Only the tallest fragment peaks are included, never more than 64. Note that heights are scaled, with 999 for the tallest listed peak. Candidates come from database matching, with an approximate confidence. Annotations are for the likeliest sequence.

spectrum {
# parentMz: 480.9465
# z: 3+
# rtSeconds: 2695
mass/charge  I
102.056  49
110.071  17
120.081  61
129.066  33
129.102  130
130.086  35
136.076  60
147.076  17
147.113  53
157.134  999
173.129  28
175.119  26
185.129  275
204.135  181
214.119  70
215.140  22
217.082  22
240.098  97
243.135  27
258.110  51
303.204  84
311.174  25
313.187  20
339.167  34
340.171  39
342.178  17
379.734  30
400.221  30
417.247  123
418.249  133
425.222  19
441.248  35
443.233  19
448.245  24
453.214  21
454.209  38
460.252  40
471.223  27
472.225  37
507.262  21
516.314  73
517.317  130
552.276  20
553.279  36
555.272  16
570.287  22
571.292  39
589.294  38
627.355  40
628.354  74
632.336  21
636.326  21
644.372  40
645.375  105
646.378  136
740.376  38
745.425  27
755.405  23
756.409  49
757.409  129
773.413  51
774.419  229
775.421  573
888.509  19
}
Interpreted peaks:
| m/z | ion |
|---|---|
| 102.06 | imm. E |
| 129.10 | y1-H2O |
| 130.09 | y1-NH3 |
| 147.11 | y1 |
| 313.19 | b3 |
| 379.73 | y6++ |
| 441.25 | b5 |
| 644.37 | y5-NH3 |
Candidate: KPSGAIEPC[Carbamidomethyl]ILKK, 0.85; alternatively another sequence or form, 0.15
PTMs: carbamidomethylation on C9 | Calculated mass: 1439.8170 Da | Error: +0.5 ppm | Share of listed intensity explained: 8% | Source protein: Filamin-A (DPMN_032751, A0A9D4RKE0) | Measured neutral mass: 1439.818 Da | Residues whose order the peaks leave open: K1-S3, G4-A5, I6-E7, P8-K12

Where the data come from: The biological material was derived from Dreissena rostriformis bugensis. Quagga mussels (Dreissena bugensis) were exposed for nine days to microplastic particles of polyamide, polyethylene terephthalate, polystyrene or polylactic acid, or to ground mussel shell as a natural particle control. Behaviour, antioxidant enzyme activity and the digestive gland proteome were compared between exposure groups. Digestive gland lysed in urea/thiourea/CHAPS buffer, sonicated, reduced, alkylated and trypsin-digested in solution; nano-LC on PepMap C18 (50 cm) with 170 min gradient; Q Exactive HF-X data-dependent acquisition, top 15. Recorded for this sample: material: digestive gland. The protease used was trypsin. MS used: Q Exactive HF-X.